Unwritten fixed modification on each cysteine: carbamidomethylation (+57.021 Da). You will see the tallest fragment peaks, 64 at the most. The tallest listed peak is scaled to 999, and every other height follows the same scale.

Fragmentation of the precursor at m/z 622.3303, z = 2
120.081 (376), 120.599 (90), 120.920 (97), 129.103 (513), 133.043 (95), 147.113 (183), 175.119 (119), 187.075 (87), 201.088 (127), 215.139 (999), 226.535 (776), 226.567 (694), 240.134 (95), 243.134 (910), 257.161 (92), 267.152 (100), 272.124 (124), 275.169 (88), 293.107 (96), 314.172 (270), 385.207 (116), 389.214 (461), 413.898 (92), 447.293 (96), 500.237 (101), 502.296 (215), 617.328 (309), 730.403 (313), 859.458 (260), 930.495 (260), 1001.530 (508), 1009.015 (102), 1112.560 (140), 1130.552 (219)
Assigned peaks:
mz,ion
215.139,a2
243.134,b2
129.103,y1-H2O
1001.530,y9
389.214,y3
730.403,y6
617.328,y5
314.172,b3
859.458,y7
930.495,y8
1130.552,y10
502.296,y4
147.113,y1
1112.560,y10-H2O
201.088,internal-EA
272.124,internal-EAA
385.207,b4
257.161,y2-H2O
275.169,y2
Matches:
1) IEAAELDINQK: 0.99
Modifications: none | Formula: C53H90N14O20 | Precursor error: +0.4 ppm | Bond coverage: 10 of 10 | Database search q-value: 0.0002 | Measured neutral mass: 1242.646 Da | Residues the ladder does not order: none

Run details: The sample under study is from Fomitopsis pinicola. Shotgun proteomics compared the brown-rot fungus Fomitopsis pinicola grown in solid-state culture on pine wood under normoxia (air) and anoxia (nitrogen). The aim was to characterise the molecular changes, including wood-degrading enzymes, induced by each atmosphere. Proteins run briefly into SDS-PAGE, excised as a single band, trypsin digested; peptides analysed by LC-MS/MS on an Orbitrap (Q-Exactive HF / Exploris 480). enzyme=trypsin. Mass spectrometer used: Orbitrap Exploris 480.